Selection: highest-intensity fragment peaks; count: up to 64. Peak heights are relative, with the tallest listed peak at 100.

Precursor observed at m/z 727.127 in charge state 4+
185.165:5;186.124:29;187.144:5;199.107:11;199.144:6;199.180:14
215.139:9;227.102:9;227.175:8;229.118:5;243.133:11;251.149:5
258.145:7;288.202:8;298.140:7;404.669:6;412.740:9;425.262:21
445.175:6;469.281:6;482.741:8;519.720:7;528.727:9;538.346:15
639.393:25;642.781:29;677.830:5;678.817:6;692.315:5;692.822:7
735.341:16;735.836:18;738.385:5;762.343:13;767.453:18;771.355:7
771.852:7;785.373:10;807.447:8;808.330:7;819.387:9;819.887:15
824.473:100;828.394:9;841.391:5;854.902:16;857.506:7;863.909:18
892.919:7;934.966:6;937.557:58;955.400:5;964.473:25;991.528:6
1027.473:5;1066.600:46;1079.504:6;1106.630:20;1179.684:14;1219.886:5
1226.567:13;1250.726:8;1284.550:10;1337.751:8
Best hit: GKPEAM[Oxidation]PEHFTIDVSALELGQTLHIR (0.99)
Chemical formula: C128H205N35O40S
Matched intensity: 66%
Cleavages seen: 14 of 25
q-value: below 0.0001
Observed mass: 2904.479 Da
Stretches of unproven order: G1-K2, P3-I12, I25-R26
Peaks accounted for: 288.202: y2, 425.262: y3, 538.346: y4, 639.393: y5, 767.453: y6, 824.473: y7, 412.740: y7^2, 937.557: y8, 469.281: y8^2, 1066.600: y9, 1179.684: y10, 1250.726: y11, 1337.751: y12, 186.124: b2, 677.830: b12^2, 735.341: b13^2, 828.394: b15^2, 863.909: b16^2, 807.447: y7-17, 819.387: b15-18^2, 854.902: b16-18^2, 187.144: int(TI-28), 199.107: int(PE-28), 215.139: int(TI), 227.102: int(PE), 229.118: int(ID), 243.133: int(LE), 251.149: int(LH), 258.145: int(VSA), 298.140: int(PEA), 445.175: int(PEAM[Oxidation]), 735.836: b13^2 isotope, 819.887: b15-18^2 isotope

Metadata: Biological source: Chlorobaculum tepidum TLS. Conditions of this sample: material: whole cell lysate; time: 40 hours post incubation. Enzyme: trypsin. Ion dissociation was performed by HCD.